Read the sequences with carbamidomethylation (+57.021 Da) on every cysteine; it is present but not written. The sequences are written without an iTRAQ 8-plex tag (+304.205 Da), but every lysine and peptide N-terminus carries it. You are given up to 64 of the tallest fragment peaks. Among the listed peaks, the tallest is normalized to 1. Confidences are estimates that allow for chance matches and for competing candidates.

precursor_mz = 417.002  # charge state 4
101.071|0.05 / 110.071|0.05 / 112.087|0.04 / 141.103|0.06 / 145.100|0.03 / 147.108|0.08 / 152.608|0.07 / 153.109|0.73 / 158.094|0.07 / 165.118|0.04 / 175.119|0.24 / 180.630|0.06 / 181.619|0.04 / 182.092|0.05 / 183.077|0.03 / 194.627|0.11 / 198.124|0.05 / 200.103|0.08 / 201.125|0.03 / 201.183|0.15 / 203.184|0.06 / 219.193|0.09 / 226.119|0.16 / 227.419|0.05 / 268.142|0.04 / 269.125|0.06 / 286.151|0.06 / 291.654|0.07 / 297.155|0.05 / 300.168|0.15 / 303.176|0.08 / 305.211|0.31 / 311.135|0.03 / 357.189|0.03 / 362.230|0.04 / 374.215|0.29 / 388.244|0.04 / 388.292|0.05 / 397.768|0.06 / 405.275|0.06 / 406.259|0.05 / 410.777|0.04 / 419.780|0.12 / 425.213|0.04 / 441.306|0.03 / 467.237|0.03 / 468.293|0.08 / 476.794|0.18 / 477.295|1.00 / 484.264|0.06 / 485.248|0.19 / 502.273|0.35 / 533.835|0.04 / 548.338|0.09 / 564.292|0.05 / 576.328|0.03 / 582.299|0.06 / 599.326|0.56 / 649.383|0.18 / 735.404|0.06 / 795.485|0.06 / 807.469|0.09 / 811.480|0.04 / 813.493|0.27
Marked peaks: 477.295 = b3 2+; 599.326 = y5; 502.273 = y4; 305.211 = tag ion; 374.215 = y3; 175.119 = y1; 485.248 = y4-NH3; 226.119 = int(PQ); 300.168 = y5 2+; 419.780 = b2 2+; 200.103 = int(QA); 468.293 = b3-H2O 2+; 303.176 = y2; 158.094 = y1-NH3; 291.654 = y5-NH3 2+; 286.151 = y2-NH3; 582.299 = y5-NH3; 484.264 = y4-H2O; 198.124 = int(PQ-CO); 406.259 = b1; 101.071 = immonium Q; 297.155 = int(PQA); 410.777 = b2-H2O 2+; 425.213 = int(PQAQ); 112.087 = immonium R-NH3; 533.835 = b4 2+; 357.189 = y3-NH3
ID: TKDLPQAQR (99%)
PTMs: only the fixed ones | Molecular formula: C58[13C]14H125N21[15N]2O21 | Bonds covered: 8 of 8 | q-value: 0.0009 | Observed mass: 1663.979 Da

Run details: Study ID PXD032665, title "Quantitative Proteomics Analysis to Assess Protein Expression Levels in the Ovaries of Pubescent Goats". The sample was obtained from Capra hircus. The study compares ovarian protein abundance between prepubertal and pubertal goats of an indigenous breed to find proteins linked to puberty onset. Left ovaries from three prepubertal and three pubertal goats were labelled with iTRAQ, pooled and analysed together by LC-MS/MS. Sample details: strain: Anhui white goat; material: ovary; itraq mix: prepubertal and pubertal ovaries. The digest was prepared with trypsin. The instrument in this experiment was Q Exactive HF.